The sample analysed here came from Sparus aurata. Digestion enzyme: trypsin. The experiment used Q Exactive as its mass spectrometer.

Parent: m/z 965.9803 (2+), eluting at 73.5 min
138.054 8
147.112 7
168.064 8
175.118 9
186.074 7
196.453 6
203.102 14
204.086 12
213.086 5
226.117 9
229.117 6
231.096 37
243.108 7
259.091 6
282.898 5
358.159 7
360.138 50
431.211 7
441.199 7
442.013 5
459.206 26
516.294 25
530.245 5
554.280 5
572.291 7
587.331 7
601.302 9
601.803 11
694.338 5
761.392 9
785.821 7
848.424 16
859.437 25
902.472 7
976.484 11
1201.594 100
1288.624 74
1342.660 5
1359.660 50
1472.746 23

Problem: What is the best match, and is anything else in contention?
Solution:
- TEEVLASPQQSSSAPMLR | 99%

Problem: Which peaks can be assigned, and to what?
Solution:
m/z 175.118: y1
m/z 203.102: a2
m/z 213.086: b2-H2O
m/z 226.117: int. PQ
m/z 229.117: int. EV
m/z 231.096: b2
m/z 259.091: int. EE
m/z 358.159: int. EEV
m/z 360.138: b3
m/z 431.211: a4
m/z 441.199: b4-H2O
m/z 459.206: b4
m/z 516.294: y4
m/z 554.280: b5-H2O
m/z 572.291: b5
m/z 587.331: y5
m/z 601.302: y11++
m/z 601.803: y11++ isotope
m/z 761.392: y7
m/z 848.424: y8
m/z 976.484: y9
m/z 1201.594: y11
m/z 1288.624: y12
m/z 1359.660: y13
m/z 1472.746: y14

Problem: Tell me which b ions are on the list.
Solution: b2, b3, b4 and b5.

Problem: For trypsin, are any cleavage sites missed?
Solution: None.

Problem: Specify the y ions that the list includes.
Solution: y1, y4, y5, y7, y8, y9, y11, y12, y13 and y14.